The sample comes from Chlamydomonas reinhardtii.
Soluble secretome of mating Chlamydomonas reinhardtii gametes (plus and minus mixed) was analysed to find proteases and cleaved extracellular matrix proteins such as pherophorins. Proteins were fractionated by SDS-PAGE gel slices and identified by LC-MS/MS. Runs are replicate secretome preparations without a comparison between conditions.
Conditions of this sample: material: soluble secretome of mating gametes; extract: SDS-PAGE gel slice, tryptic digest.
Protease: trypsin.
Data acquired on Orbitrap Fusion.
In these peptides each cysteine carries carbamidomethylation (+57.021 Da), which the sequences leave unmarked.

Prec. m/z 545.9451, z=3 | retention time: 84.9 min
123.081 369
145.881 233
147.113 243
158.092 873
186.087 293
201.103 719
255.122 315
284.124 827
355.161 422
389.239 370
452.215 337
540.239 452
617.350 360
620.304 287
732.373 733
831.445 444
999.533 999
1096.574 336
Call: NAPADAPPAVDLDLEK, 99%
Molecular formula: C71H114N18O26 | Theoretical neutral mass: 1634.8152 Da | Share of listed intensity explained: 74% | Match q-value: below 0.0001 | Source protein: phosphoribosylformylglycinamidine synthase (CHLRE_08g364800v5, A8J3Y6) | Location: 684-699 | Taxon: Chlamydomonas reinhardtii | Order not fixed by the main ion series: N1-A2, P3-A6, P8-A9, L12-D13, L14-E15
Fragment annotation: {"147.113": "y1", "158.092": "a2", "186.087": "b2", "284.124": "internal PAD", "355.161": "internal APAD", "389.239": "y3", "452.215": "internal PADAP", "540.239": "b6", "617.350": "y5", "732.373": "y6", "831.445": "y7", "999.533": "y9"}